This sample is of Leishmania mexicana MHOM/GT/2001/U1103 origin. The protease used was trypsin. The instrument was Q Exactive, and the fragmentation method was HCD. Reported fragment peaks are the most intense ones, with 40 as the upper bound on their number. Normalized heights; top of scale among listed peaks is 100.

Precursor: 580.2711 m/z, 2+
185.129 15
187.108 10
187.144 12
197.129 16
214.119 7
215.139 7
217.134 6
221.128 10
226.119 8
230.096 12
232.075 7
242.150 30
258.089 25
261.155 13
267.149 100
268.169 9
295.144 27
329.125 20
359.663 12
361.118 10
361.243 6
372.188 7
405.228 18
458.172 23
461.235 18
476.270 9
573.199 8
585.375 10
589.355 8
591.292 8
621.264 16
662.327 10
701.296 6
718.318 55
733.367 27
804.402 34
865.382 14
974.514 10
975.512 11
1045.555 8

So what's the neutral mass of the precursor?
Applying (m/z − 1.00728) × 2 yields 1158.528 Da.

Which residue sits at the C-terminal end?
K = lysine.

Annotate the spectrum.
y2 261.155; y4 461.235; y5 621.264; y6 718.318; y6 2+ 359.663; y7 865.382; b2 295.144; y3-H2O 372.188; y6-NH3 701.296; a2 267.149; internal-PC[+57.0215]-CO 230.096; internal-C[+57.0215]A 232.075; internal-PC[+57.0215] 258.089; internal-PC[+57.0215]A 329.125; internal-C[+57.0215]AE 361.118; internal-PC[+57.0215]AE 458.172

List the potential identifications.
- FFFPC[+57.0215]AENK - strong

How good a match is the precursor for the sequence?
By calculation the m/z is 580.2657, which means an error of +9.3 ppm.

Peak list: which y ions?
y2, y4, y5, y6 and y7.

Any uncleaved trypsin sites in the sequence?
No missed cleavages.

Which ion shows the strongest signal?
The ion a2 gives the peak at m/z 267.149; it corresponds to the first 2 residues (FF), charge 1+, minus CO.